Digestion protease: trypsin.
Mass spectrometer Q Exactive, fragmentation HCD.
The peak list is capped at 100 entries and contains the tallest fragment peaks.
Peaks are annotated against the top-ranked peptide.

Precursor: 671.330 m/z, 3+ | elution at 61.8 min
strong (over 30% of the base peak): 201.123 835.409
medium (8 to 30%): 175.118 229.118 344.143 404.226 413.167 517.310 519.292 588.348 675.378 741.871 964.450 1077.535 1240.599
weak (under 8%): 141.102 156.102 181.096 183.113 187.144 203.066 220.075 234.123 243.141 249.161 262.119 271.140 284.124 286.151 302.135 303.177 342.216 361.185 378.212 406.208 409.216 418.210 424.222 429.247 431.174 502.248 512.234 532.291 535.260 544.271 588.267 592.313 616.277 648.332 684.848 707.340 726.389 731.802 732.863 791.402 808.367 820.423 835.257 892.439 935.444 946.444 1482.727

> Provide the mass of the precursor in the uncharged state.
Using (m/z − 1.00728) × 3, the mass is 2010.968 Da.

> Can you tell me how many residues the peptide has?
Residue count: 16.

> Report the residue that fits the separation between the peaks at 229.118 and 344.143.
A residue mass of 115.027, that of aspartate (D), matches the observed gap of 115.025.

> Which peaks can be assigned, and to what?
175.12: y1; 303.18: y2; 404.23: y3; 517.31: y4; 588.35: y5; 675.38: y6; 835.41: y7; 418.21: y7++; 964.45: y8; 1077.54: y9; 1240.60: y10; 1482.73: y11; 741.87: y11++; 791.40: y12++; 892.44: y14++; 229.12: b2; 344.14: b3; 431.17: b4; 935.44: b7; 286.15: y2-NH3; 946.44: y8-H2O; 732.86: y11-H2O++; 413.17: b4-H2O; 512.23: b5-H2O; 201.12: a2; 203.07: internal DS; 284.12: internal DSV-H2O; 302.14: internal DSV; 342.22: internal VK(+114.04); 378.21: internal K(+114.04)Y-CO; 406.21: internal K(+114.04)Y; 429.25: internal SVK(+114.04); 519.29: internal K(+114.04)YL; 544.27: internal DSVK(+114.04); 648.33: internal K(+114.04)YLE

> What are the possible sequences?
  DIDSVK(+114.04)YLEC(+57.02)SALTQR (near certain, 99%)

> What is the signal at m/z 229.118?
The ion b2 accounts for m/z 229.118: the first 2 residues (DI), charge 1+.